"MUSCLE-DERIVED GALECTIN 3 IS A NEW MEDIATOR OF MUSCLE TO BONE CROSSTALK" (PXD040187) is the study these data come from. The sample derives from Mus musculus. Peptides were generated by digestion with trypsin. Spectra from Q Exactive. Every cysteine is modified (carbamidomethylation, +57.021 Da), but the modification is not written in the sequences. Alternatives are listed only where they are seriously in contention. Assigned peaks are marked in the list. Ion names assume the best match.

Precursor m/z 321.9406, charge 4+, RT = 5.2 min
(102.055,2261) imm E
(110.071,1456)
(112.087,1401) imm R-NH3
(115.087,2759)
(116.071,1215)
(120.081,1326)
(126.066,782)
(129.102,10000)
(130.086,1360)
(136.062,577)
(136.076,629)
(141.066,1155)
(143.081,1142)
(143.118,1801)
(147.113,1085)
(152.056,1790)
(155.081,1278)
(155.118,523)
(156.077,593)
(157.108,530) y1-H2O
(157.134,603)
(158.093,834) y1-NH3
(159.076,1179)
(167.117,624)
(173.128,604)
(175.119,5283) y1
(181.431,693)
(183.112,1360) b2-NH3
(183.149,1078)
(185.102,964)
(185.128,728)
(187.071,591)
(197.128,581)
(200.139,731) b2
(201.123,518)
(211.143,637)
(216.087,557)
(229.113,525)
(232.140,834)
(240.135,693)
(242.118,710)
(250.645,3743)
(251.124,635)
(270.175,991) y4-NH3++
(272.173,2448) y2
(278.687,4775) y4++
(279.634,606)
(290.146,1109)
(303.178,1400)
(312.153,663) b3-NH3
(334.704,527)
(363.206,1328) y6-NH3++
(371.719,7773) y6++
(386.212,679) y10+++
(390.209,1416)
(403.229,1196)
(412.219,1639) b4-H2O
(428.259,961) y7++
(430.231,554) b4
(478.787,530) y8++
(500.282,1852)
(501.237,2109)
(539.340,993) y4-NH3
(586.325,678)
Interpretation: KAETIGEKRPR [0.99]
Modifications: none
Monoisotopic mass: 1283.7310 Da
Matched intensity: 39%
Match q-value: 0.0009
Source protein: High mobility group protein HMGI-C (Hmga2, P52927)
Position in protein: 67-77
Organism: Mus musculus
Measured neutral mass: 1283.733 Da
Residues whose order the peaks leave open: G6-E7, K8-R9